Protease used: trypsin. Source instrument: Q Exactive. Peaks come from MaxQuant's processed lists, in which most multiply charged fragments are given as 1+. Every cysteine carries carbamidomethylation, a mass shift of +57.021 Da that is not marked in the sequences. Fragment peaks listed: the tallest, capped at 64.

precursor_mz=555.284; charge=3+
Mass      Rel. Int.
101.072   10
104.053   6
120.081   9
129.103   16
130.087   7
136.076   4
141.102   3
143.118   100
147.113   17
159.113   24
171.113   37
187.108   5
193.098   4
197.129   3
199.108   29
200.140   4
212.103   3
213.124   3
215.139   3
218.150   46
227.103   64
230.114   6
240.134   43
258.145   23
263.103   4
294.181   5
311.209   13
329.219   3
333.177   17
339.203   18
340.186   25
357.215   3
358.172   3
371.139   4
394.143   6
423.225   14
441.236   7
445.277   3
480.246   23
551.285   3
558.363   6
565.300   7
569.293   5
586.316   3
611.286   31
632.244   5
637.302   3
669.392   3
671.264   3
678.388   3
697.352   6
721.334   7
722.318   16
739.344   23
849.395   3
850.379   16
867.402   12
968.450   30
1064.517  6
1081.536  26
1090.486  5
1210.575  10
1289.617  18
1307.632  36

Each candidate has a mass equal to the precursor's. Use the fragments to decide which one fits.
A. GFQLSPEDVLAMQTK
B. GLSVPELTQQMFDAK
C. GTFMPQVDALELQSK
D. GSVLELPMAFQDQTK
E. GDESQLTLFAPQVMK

The answer is B. Matched ions (b and y): 1 for A, 14 for B, 1 for C, 4 for D and 1 for E.

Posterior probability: 99%
Peaks accounted for: 101.072 [imm Q]; 104.053 [imm M]; 120.081 [imm F]; 129.103 [y_1-H2O]; 130.087 [y_1-NH3]; 143.118 [a_2]; 147.113 [y_1]; 159.113 [SV-CO internal]; 171.113 [b_2]; 187.108 [SV internal]; 197.129 [VP internal]; 199.108 [PE-CO internal]; 200.140 [y_2-H2O]; 212.103 [TQ-H2O internal]; 215.139 [LT internal]; 218.150 [y_2]; 227.103 [PE internal]; 230.114 [TQ internal]; 240.134 [b_3-H2O]; 258.145 [b_3]; 263.103 [FD internal]; 329.219 [a_4]; 333.177 [y_3]; 339.203 [b_4-H2O]; 340.186 [PEL internal]; 357.215 [b_4]; 358.172 [TQQ internal]; 394.143 [MFD internal]; 441.236 [PELT internal]; 480.246 [y_4]; 565.300 [b_6-H2O]; 569.293 [PELTQ internal]; 611.286 [y_5]; 678.388 [b_7-H2O]; 697.352 [PELTQQ internal]; 721.334 [y_6-H2O]; 722.318 [y_6-NH3]; 739.344 [y_6]; 849.395 [y_7-H2O]; 850.379 [y_7-NH3]; 867.402 [y_7]; 968.450 [y_8]; 1064.517 [y_9-NH3]; 1081.536 [y_9]; 1210.575 [y_10]; 1289.617 [y_11-H2O]; 1307.632 [y_11]